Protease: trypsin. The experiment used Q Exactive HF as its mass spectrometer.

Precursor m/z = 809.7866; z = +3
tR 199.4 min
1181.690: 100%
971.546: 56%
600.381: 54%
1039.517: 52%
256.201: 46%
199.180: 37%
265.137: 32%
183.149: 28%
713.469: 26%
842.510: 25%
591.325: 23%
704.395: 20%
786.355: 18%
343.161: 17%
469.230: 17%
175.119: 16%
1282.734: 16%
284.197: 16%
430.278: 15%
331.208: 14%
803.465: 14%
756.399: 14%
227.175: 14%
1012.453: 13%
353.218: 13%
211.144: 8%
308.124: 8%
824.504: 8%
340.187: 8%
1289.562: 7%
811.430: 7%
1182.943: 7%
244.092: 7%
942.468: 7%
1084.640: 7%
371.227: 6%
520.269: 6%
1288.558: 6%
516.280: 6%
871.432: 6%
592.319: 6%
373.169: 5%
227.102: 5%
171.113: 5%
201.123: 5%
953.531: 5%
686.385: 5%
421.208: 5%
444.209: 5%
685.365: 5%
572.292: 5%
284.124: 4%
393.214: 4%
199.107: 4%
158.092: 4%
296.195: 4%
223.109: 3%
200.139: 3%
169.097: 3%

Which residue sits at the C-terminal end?
Arginine, i.e. R.

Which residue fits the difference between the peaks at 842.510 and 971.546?
Peak-to-peak difference 129.036; matches glutamate (E), residue mass 129.043.

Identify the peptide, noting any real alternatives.
* [Carbamidomethyl]-LVTYGIVAGDVTPIEEIGLVGVR 85%

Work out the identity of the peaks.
[(158.092, "y1-NH3"), (171.113, "b1"), (175.119, "y1"), (183.149, "internal-PI-CO"), (199.107, "internal-TP"), (201.123, "internal-VT"), (211.144, "internal-PI"), (244.092, "internal-AGD"), (284.197, "internal-IVA"), (331.208, "y3"), (340.187, "internal-PIE"), (343.161, "internal-VAGD"), (353.218, "b3-H2O"), (371.227, "b3"), (373.169, "internal-GDVT"), (421.208, "internal-VTYG"), (430.278, "y4"), (469.230, "internal-PIEE"), (516.280, "b4-H2O"), (591.325, "b5"), (600.381, "y6"), (686.385, "b6-H2O"), (704.395, "b6"), (713.469, "y7"), (803.465, "b7"), (824.504, "y8-H2O"), (842.510, "y8"), (953.531, "y9-H2O"), (971.546, "y9"), (1084.640, "y10"), (1181.690, "y11"), (1282.734, "y12")]

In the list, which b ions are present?
b1, b3, b5, b6 and b7.

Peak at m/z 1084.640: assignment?
m/z 1084.640 is identified as y10, representing the last 10 residues (IEEIGLVGVR), charge 1+.

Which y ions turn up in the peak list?
y1, y3, y4, y6, y7, y8, y9, y10, y11 and y12.